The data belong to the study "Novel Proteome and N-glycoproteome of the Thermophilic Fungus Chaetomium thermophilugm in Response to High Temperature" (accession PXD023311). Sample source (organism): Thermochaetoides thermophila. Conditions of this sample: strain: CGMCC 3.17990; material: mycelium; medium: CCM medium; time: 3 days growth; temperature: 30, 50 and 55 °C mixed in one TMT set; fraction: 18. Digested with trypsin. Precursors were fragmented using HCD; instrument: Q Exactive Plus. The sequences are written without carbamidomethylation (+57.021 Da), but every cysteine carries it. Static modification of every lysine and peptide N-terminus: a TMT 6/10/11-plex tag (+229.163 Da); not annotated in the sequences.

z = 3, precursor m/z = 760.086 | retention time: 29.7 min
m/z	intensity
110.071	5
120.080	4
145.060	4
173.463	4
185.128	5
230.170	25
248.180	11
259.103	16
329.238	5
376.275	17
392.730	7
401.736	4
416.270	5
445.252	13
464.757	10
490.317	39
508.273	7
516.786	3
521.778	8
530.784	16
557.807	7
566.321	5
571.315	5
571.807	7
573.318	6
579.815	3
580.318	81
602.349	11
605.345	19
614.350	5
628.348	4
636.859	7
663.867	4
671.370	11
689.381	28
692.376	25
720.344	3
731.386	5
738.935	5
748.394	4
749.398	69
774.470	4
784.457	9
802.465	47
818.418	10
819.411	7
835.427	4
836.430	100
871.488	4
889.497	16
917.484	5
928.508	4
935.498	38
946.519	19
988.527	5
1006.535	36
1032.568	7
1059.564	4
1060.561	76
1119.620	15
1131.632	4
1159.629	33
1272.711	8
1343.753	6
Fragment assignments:
376.28 y1 +K
490.32 y2 +N
605.35 y3 +D
692.38 y4 +S
749.40 y5 +G
836.43 y6 +S
935.50 y7 +V
1006.54 y8 +A
1119.62 y9 +L
329.24 b1 +V
416.27 b2 +S
602.35 b3 +W
689.38 b4 +S
802.47 b5 +L
889.50 b6 +S
946.52 b7 +G
1060.56 b8 +N
1159.63 b9 +V
1272.71 b10 +L
1343.75 b11 +A
731.39 y5-H2O
818.42 y6-H2O
819.41 y6-NH3
917.48 y7-H2O
988.53 y8-H2O
671.37 b4-H2O
784.46 b5-H2O
871.49 b6-H2O
928.51 b7-H2O
774.47 a5
1032.57 a8
1131.63 a9
145.06 internal SG
185.13 internal LA
259.10 internal SGN
230.17 cleaved tag
Hits: {"VSWSLSGNVLAVSGSDNK": 0.99}
PTMs: only the fixed ones | Formula: C94[13C]8H166N24[15N]2O32 | Calculated monoisotopic mass: 2277.2371 Da | Cleavages seen: 17 of 17 | From protein: Protein transport protein SEC13 (SEC13, G0SA60) | Protein positions: 271-288 | Order not fixed by the main ion series: none